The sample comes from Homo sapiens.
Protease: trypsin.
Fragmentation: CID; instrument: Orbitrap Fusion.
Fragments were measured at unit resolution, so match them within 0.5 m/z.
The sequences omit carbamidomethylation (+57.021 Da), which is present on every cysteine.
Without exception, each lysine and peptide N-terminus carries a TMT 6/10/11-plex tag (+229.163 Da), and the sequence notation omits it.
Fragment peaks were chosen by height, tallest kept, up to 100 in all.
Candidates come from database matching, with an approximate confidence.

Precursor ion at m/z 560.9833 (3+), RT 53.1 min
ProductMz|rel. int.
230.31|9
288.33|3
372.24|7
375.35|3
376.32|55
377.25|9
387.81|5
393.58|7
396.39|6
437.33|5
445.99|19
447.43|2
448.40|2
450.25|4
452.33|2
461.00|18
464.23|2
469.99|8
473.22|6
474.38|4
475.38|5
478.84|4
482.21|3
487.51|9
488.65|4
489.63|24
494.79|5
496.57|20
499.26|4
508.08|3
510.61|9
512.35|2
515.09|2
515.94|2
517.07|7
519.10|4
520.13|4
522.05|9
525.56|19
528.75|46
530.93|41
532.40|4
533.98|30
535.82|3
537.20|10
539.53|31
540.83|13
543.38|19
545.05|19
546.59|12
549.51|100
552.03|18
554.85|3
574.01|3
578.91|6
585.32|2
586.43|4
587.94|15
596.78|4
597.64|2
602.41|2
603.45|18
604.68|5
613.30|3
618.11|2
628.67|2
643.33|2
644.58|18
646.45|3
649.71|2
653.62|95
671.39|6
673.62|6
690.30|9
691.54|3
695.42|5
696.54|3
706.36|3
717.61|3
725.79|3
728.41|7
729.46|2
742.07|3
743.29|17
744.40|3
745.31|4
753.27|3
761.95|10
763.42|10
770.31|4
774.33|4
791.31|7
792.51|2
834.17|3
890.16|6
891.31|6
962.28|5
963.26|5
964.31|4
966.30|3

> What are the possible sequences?
VNSNVM[+15.9949]TSNLK
Confidence in the match: near certain

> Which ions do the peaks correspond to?
* 376.32 = y1
* 377.25 = y1 iso1
* 445.99 = b6²⁺
* 461.00 = y6-H2O²⁺
* 487.51 = b7-H2O²⁺
* 489.63 = y2
* 496.57 = b7²⁺
* 530.93 = b8-H2O²⁺
* 539.53 = b8²⁺
* 587.94 = b9-H2O²⁺
* 603.45 = y3
* 644.58 = b4 or b10-H2O²⁺
* 653.62 = b10²⁺
* 690.30 = y4
* 743.29 = b5
* 744.40 = b5 iso1

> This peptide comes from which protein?
Leucine-rich repeat neuronal protein 1 (LRRN1, Q6UXK5), residues 545 to 555.

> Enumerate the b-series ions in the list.
b5, b6, b7, b8 and b10.